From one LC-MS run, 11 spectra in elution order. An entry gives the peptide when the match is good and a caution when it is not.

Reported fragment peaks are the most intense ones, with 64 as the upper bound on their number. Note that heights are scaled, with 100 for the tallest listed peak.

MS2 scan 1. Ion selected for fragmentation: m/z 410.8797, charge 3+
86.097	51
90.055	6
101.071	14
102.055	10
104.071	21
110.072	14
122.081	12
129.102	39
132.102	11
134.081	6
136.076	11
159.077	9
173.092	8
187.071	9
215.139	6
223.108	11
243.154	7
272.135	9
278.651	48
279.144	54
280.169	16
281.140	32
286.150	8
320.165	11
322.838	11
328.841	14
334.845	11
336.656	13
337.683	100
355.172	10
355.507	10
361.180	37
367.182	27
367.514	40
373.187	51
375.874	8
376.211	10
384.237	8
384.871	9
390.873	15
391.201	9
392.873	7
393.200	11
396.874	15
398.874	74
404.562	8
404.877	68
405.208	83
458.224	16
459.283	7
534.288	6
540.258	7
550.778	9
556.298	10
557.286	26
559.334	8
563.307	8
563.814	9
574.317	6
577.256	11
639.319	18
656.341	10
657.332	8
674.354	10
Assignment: RERDDRRDL (prob. 95%)
Modified residues: none; Source protein: Eukaryotic translation initiation factor 3 subunit A (EIF3A, Q14152)
Labelled peaks: y5++ = 337.683 | precursor-NH3+++ = 405.208 | precursor-H2O+++ = 404.877 | b4++ = 279.144 | imm(L/I) = 86.097 | b4 = 557.286 | y4++ = 280.169 | b5++ = 336.656 | y1 = 132.102 | imm(E) = 102.055 | y5 = 674.354 | y5-H2O = 656.341 | y5-NH3 = 657.332 | y4 = 559.334 | b2 = 286.150 | b4-NH3 = 540.258

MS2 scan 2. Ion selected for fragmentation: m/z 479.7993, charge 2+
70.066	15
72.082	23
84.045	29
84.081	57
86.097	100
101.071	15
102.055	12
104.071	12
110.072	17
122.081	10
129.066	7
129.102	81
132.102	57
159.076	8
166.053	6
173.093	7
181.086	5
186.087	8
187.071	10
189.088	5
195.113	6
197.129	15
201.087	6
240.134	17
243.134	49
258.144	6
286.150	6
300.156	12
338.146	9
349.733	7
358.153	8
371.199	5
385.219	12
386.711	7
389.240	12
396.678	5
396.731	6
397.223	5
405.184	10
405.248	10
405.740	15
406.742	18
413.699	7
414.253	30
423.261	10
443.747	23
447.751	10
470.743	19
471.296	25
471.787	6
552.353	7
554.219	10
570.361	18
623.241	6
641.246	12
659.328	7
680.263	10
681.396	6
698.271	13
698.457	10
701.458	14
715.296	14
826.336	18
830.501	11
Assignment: KEAKLKEI (prob. 65%); KEKAIKEL (prob. 20%)
Labelled peaks (top candidate): imm(L/I) = 86.097 | imm(K-NH3) = 84.081 | y1 = 132.102 | y2-H2O = 243.134 | b7++ = 414.253 | imm(E-H2O) = 84.045 | b5 = 570.361 | b2-H2O = 240.134 | b7-NH3++ = 405.740 | y6 = 701.458 | y3 = 389.240 | imm(E) = 102.055 | y7 = 830.501 | b7-H2O++ = 405.248 | b6 = 698.457 | b6++ = 349.733 | b5-H2O = 552.353 | b2 = 258.144

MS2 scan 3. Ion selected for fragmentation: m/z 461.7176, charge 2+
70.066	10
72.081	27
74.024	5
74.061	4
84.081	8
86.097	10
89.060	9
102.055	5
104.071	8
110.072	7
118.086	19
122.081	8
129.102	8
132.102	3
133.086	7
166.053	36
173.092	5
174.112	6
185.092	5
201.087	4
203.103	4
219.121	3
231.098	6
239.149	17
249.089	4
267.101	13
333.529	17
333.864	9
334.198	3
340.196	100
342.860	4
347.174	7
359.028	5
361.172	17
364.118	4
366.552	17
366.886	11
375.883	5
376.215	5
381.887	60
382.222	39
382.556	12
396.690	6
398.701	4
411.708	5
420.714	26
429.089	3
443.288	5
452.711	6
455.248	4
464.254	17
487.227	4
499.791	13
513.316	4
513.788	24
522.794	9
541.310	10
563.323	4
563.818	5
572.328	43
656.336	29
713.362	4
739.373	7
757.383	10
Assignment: AERALDTM(ox) (prob. 99%)
Modified residues: oxidation on M8
Labelled peaks: y1 = 166.053 | b6 = 656.336 | y2 = 267.101 | b5 = 541.310 | imm(L/I) = 86.097 | b7 = 757.383 | b7-H2O = 739.373 | precursor-H2O++ = 452.711 | a2 = 173.092 | imm(E) = 102.055 | y2-CH4SO = 203.103 | a5 = 513.316 | y2-H2O = 249.089 | imm(T) = 74.061 | y3-H2O = 364.118 | b2 = 201.087

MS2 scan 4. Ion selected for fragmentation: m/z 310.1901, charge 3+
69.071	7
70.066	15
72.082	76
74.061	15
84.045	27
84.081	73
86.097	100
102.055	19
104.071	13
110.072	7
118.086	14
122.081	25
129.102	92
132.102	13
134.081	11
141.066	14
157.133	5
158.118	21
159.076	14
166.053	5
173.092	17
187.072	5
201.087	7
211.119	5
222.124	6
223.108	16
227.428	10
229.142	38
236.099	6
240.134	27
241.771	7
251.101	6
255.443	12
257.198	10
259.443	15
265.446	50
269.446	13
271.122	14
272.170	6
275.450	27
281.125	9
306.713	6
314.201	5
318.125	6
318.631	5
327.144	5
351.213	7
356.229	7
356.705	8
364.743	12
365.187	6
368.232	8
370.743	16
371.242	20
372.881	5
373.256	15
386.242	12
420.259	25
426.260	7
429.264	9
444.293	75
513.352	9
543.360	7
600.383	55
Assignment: AEKGVARVV (prob. 99%)
Modified residues: none; Source protein: ETS-related transcription factor Elf-2 (ELF2, Q15723)
Labelled peaks: imm(V) = 72.082 | y4 = 444.293 | imm(K-NH3) = 84.081 | y6 = 600.383 | imm(E-H2O) = 84.045 | y8-H2O++ = 420.259 | imm(E) = 102.055 | a2 = 173.092 | y3 = 373.256 | y1 = 118.086 | y7++ = 364.743 | y8++ = 429.264 | b7++ = 356.705 | y3-NH3 = 356.229 | y5 = 543.360 | b2 = 201.087

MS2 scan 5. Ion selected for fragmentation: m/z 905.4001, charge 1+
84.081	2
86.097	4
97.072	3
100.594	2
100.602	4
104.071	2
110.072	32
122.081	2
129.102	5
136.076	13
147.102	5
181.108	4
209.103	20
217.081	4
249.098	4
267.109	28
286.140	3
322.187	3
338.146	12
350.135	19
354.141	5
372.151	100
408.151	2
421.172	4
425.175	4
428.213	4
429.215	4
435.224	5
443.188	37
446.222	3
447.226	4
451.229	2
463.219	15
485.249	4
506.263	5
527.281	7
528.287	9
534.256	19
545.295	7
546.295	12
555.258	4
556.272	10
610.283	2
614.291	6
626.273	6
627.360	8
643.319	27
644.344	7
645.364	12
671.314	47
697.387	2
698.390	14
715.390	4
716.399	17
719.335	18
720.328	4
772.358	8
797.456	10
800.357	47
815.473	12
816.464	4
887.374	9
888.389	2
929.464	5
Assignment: ADYLAHES (prob. 99%)
Modified residues: none; Source protein: Coatomer subunit epsilon (COPE, O14579)
Labelled peaks: y3 = 372.151 | b7 = 800.357 | b6 = 671.314 | y4 = 443.188 | imm(H) = 110.072 | int HE = 267.109 | a6 = 643.319 | int AH = 209.103 | b5 = 534.256 | b3 = 350.135 | y6 = 719.335 | b4 = 463.219 | imm(Y) = 136.076 | int AHE = 338.146 | y5 = 556.272 | a7 = 772.358 | a5 = 506.263 | y3-H2O = 354.141 | a4 = 435.224 | int YLAH = 485.249 | y4-H2O = 425.175 | imm(L/I) = 86.097 | int HE-H2O = 249.098 | int AH-CO = 181.108 | y2-H2O = 217.081 | int LAH = 322.187 | int LAHE = 451.229

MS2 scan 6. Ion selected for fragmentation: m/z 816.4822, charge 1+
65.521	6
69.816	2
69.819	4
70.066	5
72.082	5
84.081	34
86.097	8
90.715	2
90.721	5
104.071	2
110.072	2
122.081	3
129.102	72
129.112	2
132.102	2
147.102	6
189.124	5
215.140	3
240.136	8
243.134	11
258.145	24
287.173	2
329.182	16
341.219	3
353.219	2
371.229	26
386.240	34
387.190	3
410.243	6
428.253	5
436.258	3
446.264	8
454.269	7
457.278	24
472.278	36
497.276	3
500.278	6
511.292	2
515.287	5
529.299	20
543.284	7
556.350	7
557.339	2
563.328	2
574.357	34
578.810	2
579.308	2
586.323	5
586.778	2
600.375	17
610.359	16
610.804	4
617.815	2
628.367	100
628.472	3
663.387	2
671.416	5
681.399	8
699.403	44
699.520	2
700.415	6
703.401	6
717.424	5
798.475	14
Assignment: LEKTGVAV (prob. 99%)
Modified residues: none; Source protein: Filamin-A (FLNA, P21333)
Labelled peaks: b6 = 628.367 | b7 = 699.403 | b4 = 472.278 | y6 = 574.357 | int KTGV = 386.240 | imm(K-NH3) = 84.081 | b3 = 371.229 | int EK = 258.145 | b5 = 529.299 | a6 = 600.375 | int TGVA = 329.182 | b6-H2O = 610.359 | precursor-H2O = 798.475 | b2 = 243.134 | int EK-H2O = 240.136 | y5 = 446.264 | b7-H2O = 681.399 | imm(L/I) = 86.097 | y6-H2O = 556.350 | b4-H2O = 454.269 | y7 = 703.401 | imm(V) = 72.082 | y2 = 189.124 | y5-H2O = 428.253 | a2 = 215.140 | b5-H2O = 511.292 | int KTG = 287.173

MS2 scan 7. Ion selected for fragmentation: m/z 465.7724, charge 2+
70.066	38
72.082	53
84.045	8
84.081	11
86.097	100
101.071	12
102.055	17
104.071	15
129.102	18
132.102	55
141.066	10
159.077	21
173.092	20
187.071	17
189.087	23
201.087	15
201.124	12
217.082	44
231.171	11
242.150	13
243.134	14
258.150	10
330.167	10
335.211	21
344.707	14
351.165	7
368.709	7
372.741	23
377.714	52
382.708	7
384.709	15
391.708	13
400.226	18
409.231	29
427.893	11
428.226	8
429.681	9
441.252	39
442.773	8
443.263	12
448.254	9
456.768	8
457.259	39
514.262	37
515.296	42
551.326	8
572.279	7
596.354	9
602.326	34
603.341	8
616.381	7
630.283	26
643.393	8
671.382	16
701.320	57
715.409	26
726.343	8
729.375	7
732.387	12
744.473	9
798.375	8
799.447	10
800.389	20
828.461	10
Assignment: GEKRSLQL (prob. 95%)
Modified residues: none
Labelled peaks: imm(L/I) = 86.097 | y1 = 132.102 | precursor-NH3++ = 457.259 | y6++ = 372.741 | a2 = 159.077 | b7++ = 400.226 | b2 = 187.071 | imm(E) = 102.055 | b6 = 671.382 | y2-NH3 = 243.134 | b7-NH3++ = 391.708 | y2-H2O = 242.150 | imm(Q) = 101.071 | imm(K-NH3) = 84.081 | b7 = 799.447 | y6 = 744.473 | imm(E-H2O) = 84.045 | a6 = 643.393 | precursor-H2O++ = 456.768 | y5 = 616.381

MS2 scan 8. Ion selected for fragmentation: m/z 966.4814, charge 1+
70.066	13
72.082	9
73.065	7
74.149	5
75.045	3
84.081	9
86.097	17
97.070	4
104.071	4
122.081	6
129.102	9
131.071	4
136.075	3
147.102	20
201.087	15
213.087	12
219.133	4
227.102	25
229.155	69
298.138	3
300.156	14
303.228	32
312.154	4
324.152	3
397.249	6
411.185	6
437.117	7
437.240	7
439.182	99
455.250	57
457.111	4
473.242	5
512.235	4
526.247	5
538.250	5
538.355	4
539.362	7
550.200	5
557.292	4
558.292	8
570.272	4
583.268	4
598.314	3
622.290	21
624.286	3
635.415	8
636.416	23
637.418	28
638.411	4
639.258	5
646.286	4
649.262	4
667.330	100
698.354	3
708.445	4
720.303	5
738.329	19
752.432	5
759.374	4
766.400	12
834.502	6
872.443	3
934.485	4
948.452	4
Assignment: AEVPDPEPL (prob. 99%)
Modified residues: none; Source protein: Transcription factor EB (TFEB, P19484)
Labelled peaks: y6 = 667.330 | int PDPE = 439.182 | y2 = 229.155 | y4 = 455.250 | int PE = 227.102 | b7 = 738.329 | imm(L/I) = 86.097 | b2 = 201.087 | b3 = 300.156 | imm(P) = 70.066 | int PD = 213.087 | y7 = 766.400 | imm(V) = 72.082 | y4-H2O = 437.240 | y5 = 570.272 | b5 = 512.235 | int VPD = 312.154

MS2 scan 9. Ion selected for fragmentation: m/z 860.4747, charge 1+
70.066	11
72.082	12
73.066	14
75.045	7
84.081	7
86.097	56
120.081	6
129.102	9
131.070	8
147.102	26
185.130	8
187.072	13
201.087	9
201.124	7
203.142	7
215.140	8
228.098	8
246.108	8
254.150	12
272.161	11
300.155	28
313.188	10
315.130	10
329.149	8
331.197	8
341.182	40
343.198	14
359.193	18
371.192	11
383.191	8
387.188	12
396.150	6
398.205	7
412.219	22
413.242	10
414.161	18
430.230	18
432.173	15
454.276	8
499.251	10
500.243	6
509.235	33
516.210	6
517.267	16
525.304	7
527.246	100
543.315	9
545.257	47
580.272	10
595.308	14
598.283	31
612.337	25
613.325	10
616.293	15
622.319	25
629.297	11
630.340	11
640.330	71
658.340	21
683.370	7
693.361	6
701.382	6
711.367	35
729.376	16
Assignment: GEISGTIAI (prob. 98%)
Modified residues: none; Source protein: Protein FRG1 (FRG1, Q14331)
Labelled peaks: b6-H2O = 527.246 | b7-H2O = 640.330 | imm(L/I) = 86.097 | b6 = 545.257 | b8-H2O = 711.367 | b3 = 300.155 | b7 = 658.340 | a4 = 359.193 | b8 = 729.376 | int GTIA = 343.198 | b2 = 187.072 | b4 = 387.188 | a3 = 272.161 | y6-H2O = 543.315 | int SGT-H2O = 228.098 | int SGT = 246.108 | y2-H2O = 185.130 | y2 = 203.142 | a8 = 701.382

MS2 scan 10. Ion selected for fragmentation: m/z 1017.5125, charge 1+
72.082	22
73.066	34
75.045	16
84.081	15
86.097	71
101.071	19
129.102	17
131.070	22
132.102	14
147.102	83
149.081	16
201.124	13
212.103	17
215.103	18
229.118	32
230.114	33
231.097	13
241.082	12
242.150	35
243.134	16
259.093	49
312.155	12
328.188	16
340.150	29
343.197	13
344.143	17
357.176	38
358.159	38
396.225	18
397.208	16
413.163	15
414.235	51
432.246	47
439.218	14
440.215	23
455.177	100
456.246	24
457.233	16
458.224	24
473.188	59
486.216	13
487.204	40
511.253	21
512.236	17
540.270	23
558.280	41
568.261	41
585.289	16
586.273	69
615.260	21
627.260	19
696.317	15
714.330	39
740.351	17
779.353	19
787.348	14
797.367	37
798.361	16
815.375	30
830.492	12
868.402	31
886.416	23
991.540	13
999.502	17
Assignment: EEVDLQTAL (prob. 99%)
Modified residues: none; Source protein: Probable ATP-dependent RNA helicase DDX46 (DDX46, Q7L014)
Labelled peaks: b4-H2O = 455.177 | imm(L/I) = 86.097 | b5 = 586.273 | b4 = 473.188 | y4-H2O = 414.235 | b2 = 259.093 | y4 = 432.246 | a5 = 558.280 | b5-H2O = 568.261 | b6 = 714.330 | b3 = 358.159 | int DLQ = 357.176 | b7-H2O = 797.367 | int LQ = 242.150 | int QT = 230.114 | int EV = 229.118 | b8-H2O = 868.402 | b7 = 815.375 | int VDLQ = 456.246 | int DLQT = 458.224 | b8 = 886.416 | imm(V) = 72.082 | imm(Q) = 101.071 | int VD = 215.103 | int EVD = 344.143 | int QT-H2O = 212.103 | precursor-H2O = 999.502 | int EVDL = 457.233 | int VDL = 328.188 | b6-H2O = 696.317 | y1 = 132.102 | int EV-CO = 201.124 | int LQT = 343.197 | a2 = 231.097

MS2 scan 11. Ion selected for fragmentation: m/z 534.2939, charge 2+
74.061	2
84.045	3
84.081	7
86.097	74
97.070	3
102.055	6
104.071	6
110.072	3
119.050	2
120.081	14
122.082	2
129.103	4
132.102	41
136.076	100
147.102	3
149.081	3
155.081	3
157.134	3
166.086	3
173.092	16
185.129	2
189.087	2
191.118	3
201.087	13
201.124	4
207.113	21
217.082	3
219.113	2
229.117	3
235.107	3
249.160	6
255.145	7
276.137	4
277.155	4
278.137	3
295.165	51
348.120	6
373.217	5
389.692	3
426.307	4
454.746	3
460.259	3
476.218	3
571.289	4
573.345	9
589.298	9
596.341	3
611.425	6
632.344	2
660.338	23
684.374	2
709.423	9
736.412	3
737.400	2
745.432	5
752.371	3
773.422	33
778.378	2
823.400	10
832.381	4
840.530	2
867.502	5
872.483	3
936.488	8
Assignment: AEM(ox)KIAIYL (prob. 99%)
Modified residues: oxidation on M3; Source protein: HEAT repeat-containing protein 1 (HEATR1, Q9H583)
Labelled peaks: imm(Y) = 136.076 | imm(L/I) = 86.097 | y2 = 295.165 | y1 = 132.102 | b7 = 773.422 | b6 = 660.338 | a2 = 173.092 | b2 = 201.087 | b7-CH4SO = 709.423 | b5 = 589.298 | b8 = 936.488 | imm(K-NH3) = 84.081 | imm(E) = 102.055 | b3 = 348.120 | a7 = 745.432 | y7 = 867.502 | int M(ox)K = 276.137 | b5-H2O = 571.289 | y2-H2O = 277.155 | int KIAI = 426.307 | b4 = 476.218 | int M(ox)KIA = 460.259 | b6-CH4SO = 596.341 | b8-CH4SO = 872.483 | int IA-CO = 157.134 | imm(E-H2O) = 84.045 | int IA = 185.129 | a6 = 632.344

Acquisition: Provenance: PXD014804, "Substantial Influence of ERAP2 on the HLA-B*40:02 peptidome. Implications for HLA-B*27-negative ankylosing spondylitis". Species sampled: Homo sapiens. Conditions of this sample: strain: HMy2.C1R transfected with HLA-B*40:02; material: B lymphoblastoid cells; extract: HLA class I-bound peptides (W6/32 immunoaffinity, acid elution). Enzyme field: none; sample not digested. Run on Q Exactive, fragmented with HCD.